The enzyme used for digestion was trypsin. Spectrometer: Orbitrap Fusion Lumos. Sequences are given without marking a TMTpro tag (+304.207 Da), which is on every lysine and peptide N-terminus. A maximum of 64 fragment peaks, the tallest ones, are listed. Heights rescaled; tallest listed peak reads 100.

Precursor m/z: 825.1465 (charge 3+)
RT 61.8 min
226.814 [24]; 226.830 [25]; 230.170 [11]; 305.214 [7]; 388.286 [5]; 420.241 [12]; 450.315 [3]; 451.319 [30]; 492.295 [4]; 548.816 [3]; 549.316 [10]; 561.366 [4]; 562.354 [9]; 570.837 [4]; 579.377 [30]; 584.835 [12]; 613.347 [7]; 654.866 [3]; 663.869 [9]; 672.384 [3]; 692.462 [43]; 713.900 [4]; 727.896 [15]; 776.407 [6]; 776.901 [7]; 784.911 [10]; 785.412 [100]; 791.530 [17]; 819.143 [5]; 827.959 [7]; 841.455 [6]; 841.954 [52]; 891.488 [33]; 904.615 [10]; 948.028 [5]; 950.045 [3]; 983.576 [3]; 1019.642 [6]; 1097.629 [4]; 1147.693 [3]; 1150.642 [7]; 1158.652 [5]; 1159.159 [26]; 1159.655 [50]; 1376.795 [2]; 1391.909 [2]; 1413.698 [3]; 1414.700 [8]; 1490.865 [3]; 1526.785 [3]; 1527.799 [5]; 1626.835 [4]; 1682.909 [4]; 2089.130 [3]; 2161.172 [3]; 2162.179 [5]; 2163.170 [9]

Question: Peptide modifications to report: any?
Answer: No, there is none to report.

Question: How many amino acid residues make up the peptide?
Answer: 14 amino acid residues.

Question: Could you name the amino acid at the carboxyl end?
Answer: K, that is, lysine.

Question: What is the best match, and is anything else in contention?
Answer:
  DKMNAGTQDLVIQK [99%]

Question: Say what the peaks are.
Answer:
mz,ion
785.412,b_9++
841.954,b_10++
692.462,y_3
891.488,b_11++
579.377,y_2
451.319,y_1
791.530,y_4
727.896,b_8++
584.835,b_5++
420.241,b_1
904.615,y_5
549.316,b_4++
562.354,y_2-NH3
663.869,b_7++
613.347,b_6++
776.901,b_9-NH3++
1150.642,b_5-H2O
305.214,whole tag
1019.642,y_6
776.407,b_9-H2O++
819.143,parent-H2O+++
948.028,b_12++
561.366,y_2-H2O
1097.629,b_4
1682.909,b_10
492.295,b_3++
654.866,b_7-H2O++
1147.693,y_7
983.576,b_3
1376.795,y_10

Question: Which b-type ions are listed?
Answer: b1, b3, b4, b5, b6, b7, b8, b9, b10, b11 and b12.

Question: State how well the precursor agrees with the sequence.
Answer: The mass error is -0.6 ppm, as the calculated m/z is 825.1470.

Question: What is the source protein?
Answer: Adventurous gliding motility protein U (Bd0417, Q6MQP3), residues 26 to 39.

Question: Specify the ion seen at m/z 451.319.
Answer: The ion y_1 gives the peak at m/z 451.319; it corresponds to the last residue (K), charge 1+.